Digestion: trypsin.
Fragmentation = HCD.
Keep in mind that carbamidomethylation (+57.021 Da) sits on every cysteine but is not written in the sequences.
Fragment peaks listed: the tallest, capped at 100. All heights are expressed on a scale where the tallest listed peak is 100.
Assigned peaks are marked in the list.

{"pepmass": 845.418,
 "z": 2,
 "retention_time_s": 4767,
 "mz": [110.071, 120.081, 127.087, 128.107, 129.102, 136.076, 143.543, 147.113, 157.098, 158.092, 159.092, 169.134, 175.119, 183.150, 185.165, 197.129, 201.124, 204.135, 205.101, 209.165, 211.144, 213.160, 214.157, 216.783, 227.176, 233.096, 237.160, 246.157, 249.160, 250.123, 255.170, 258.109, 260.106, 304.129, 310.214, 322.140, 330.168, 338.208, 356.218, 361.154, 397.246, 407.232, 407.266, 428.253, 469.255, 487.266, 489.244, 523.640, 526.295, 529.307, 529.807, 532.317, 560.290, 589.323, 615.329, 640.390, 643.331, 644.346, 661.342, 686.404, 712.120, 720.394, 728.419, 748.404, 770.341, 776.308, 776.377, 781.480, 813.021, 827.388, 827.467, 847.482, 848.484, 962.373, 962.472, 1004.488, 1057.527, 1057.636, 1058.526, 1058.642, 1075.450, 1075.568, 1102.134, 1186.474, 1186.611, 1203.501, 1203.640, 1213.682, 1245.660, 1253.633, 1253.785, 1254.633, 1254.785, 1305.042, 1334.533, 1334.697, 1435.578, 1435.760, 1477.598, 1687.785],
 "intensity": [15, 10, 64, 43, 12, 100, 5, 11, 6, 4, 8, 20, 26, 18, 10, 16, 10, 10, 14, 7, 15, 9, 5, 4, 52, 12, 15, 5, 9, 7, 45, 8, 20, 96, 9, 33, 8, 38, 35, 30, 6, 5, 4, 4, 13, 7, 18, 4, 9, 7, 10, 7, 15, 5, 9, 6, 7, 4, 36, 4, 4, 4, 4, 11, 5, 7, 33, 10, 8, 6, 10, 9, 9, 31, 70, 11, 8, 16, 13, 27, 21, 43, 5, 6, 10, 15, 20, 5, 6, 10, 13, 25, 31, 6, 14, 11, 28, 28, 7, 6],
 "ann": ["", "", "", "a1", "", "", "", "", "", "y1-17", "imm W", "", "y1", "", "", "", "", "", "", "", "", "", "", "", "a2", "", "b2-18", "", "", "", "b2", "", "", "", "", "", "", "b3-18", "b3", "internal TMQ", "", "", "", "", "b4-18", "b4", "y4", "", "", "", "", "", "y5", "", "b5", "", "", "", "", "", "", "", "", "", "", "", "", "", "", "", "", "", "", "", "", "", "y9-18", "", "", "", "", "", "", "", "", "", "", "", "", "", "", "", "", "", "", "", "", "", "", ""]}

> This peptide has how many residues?
14 residues long.

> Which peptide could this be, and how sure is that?
#1 (ac)-LVTMQIWDTAGQER, near certain

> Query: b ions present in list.
b2, b3, b4 and b5.